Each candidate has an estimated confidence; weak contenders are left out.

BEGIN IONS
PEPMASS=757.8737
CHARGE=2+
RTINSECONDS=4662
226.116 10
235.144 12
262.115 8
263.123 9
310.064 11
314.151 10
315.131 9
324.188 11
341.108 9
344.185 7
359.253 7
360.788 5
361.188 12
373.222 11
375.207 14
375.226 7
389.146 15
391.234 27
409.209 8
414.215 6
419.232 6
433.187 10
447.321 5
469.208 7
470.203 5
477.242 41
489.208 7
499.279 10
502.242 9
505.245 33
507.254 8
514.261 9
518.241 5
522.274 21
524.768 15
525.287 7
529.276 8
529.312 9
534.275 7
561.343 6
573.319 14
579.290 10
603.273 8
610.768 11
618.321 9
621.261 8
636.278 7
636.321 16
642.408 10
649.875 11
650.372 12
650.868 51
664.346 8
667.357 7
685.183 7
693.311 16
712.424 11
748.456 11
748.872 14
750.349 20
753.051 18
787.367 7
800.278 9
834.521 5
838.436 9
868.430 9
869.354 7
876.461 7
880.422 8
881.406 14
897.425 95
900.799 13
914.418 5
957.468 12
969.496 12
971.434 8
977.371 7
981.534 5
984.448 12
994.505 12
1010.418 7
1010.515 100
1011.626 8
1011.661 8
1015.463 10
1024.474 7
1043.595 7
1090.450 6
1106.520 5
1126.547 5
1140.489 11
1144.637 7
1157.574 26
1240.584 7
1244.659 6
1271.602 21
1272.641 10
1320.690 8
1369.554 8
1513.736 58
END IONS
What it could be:
1. GSVNFIFNNMPFK (99%)
Monoisotopic mass: 1513.7388 Da; Error: -3.9 ppm; Matched intensity: 36%; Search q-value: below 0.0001; Protein match: Transcriptional regulator, AraC family (Fjoh_3096, A5FFA5); Taxon: Flavobacterium johnsoniae; Observed mass: 1513.733 Da; Stretches of unproven order: G1-V3, P11-K13
Assignments: 226.116: b3-H2O | 361.188: internal VNF | 373.222: y3-H2O | 391.234: y3 | 477.242: a5 | 505.245: b5 | 522.274: y4 | 579.290: y9^2 | 618.321: b6 | 636.321: y5 | 748.872: p-H2O^2 | 750.349: y6 | 897.425: y7 | 1010.515: y8 | 1106.520: b10-H2O | 1157.574: y9 | 1271.602: y10

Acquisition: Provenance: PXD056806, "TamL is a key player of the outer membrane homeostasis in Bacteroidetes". organism=Flavobacterium johnsoniae. Sample details: medium: CYE medium. Protein cleavage by trypsin. Instrument for these spectra: timsTOF Pro.